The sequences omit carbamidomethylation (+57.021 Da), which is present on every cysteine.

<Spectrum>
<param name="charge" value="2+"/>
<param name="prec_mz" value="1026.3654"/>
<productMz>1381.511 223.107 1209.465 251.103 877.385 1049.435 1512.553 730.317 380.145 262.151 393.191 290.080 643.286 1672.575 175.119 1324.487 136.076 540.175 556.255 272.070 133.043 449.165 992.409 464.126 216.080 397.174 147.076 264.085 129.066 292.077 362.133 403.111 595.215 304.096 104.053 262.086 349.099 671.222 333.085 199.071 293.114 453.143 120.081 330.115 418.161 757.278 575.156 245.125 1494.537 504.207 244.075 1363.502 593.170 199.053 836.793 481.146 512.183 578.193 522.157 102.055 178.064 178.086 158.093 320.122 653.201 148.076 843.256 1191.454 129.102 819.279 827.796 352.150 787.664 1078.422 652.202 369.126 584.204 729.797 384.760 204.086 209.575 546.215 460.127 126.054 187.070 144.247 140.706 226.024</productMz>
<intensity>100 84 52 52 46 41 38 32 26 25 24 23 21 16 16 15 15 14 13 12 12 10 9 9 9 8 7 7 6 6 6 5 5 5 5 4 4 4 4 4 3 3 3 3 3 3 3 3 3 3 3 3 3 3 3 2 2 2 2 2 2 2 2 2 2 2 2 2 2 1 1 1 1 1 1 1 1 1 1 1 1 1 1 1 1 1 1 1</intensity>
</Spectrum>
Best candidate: SYECMGDCGDFSSYMSR, 99%
Chemical formula: C82H118N22O32S4
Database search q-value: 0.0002
Observed mass: 2050.716 Da
Ions assigned: {"y1 +R": 175.119, "y2 +S": 262.151, "y3 +M": 393.191, "y4 +Y": 556.255, "y5 +S": 643.286, "y6 +S": 730.317, "y7 +F": 877.385, "y8 +D": 992.409, "y9 +G": 1049.435, "y10 +C": 1209.465, "y11 +D": 1324.487, "y12 +G": 1381.511, "y13 +M": 1512.553, "y14 +C": 1672.575, "y14++": 836.793, "b2 +SY": 251.103, "b3 +E": 380.145, "b4 +C": 540.175, "b5 +M": 671.222, "b7 +GD": 843.256, "y1-NH3": 158.093, "y2-NH3": 245.125, "y10-H2O": 1191.454, "y12-H2O": 1363.502, "y13-H2O": 1494.537, "y14-H2O++": 827.796, "b3-H2O": 362.133, "b5-H2O": 653.201, "a2": 223.107, "a3": 352.150, "a4": 512.183, "int EC-CO": 262.086, "int CM-CO": 264.085, "int EC-H2O": 272.070, "int EC": 290.080, "int CM": 292.077, "int YE": 293.114, "int MGD": 304.096, "int GDF": 320.122, "int GDC": 333.085, "int CMG": 349.099, "int YEC": 453.143, "int CMGD": 464.126, "imm E": 102.055, "imm M": 104.053, "imm F": 120.081, "imm C(cam)": 133.043, "imm Y": 136.076}

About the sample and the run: Taxonomy: Danio rerio. Experimental condition: material: larval heads. The enzyme used for digestion was trypsin. The peptides were measured on Q Exactive. Fragments with a clear isotope pattern were recalculated as singly charged ions.